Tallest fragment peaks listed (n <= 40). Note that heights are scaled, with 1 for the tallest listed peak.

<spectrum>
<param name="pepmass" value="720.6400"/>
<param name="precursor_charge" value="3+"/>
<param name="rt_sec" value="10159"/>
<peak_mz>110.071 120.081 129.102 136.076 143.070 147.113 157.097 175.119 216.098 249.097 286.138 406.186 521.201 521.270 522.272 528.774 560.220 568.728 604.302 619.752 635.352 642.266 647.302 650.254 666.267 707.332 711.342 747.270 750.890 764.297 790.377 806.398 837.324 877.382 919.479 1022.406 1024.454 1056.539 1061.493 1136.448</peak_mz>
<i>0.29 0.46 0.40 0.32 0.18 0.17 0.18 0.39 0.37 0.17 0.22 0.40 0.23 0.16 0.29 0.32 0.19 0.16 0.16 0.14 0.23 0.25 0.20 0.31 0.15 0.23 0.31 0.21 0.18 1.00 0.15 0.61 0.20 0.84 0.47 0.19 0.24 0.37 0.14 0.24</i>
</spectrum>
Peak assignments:
175.119	y1
406.186	y3
650.254	y5
764.297	y6
877.382	y7
1024.454	y8
666.267	b5
837.324	b7
1022.406	b9
1136.448	b10
568.728	b10 2+
642.266	b11 2+
747.270	y6-NH3
560.220	b10-NH3 2+
120.081	immonium F
136.076	immonium Y
Match: YRGC[Carbamidomethyl]EGNANNFLNEDAC[Carbamidomethyl]R
Certainty: 0.99
Modifications: carbamidomethylation on C4 and carbamidomethylation on C17
Chemical formula: C86H130N30O32S2
Monoisotopic mass: 2158.8909 Da
Intensity explained: 47%
Cleavages seen: 9 of 17
Source protein: WAP four-disulfide core domain protein 8 (WFDC8, Q8IUA0)
Protein positions: 125-142
Organism: Homo sapiens
Order not shown by the fragments: Y1-E5, G6-N7, A8-N9, E14-D15, A16-C17

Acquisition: The sample under study is from Homo sapiens. Sample details: material: ejaculated spermatozoa. Digested with trypsin. Note that fragmentation was by HCD.